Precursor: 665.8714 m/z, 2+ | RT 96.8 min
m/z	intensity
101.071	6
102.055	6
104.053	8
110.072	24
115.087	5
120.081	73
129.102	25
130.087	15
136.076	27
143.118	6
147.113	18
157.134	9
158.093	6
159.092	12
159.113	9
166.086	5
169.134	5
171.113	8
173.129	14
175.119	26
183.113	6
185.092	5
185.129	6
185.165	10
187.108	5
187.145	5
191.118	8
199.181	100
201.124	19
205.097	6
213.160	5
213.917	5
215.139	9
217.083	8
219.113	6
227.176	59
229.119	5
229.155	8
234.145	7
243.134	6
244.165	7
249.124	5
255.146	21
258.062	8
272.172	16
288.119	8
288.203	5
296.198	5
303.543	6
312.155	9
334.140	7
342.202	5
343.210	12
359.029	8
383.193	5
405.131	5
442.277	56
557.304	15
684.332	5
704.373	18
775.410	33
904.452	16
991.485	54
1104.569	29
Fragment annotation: 102.06 (imm E); 120.08 (imm F); 143.12 (internal-VA-28); 158.09 (y1-17); 171.11 (internal-VA); 173.13 (internal-LS-28); 175.12 (y1); 183.11 (internal-LS-18); 191.12 (internal-AF-28); 199.18 (a2); 201.12 (internal-LS); 217.08 (internal-SE); 219.11 (internal-AF); 227.18 (b2); 255.15 (y2-17); 272.17 (y2); 288.12 (internal-SEA); 334.14 (internal-AFD); 343.21 (y3); 383.19 (internal-DVAP); 442.28 (y4); 557.30 (y5); 704.37 (y6); 775.41 (y7); 904.45 (y8); 991.49 (y9); 1104.57 (y10)
Likeliest peptide: LLLSEAFDVAPR
Assignment confidence: near certain
Error: -0.8 ppm; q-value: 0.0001; Protein: L-lactate dehydrogenase 1 (ldh1, P65255); Position in protein: 158-169; Organism: Staphylococcus aureus; Precursor neutral mass: 1329.728 Da

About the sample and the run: The sample is from Staphylococcus aureus. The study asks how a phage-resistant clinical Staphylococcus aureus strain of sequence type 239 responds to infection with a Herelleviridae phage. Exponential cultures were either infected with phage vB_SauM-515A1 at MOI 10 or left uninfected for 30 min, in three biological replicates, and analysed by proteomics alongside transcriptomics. The sample: strain: SA191REV (sequence type 239); material: cells; medium: LB. Protease for the digest: trypsin. Acquisition was done on Q Exactive HF.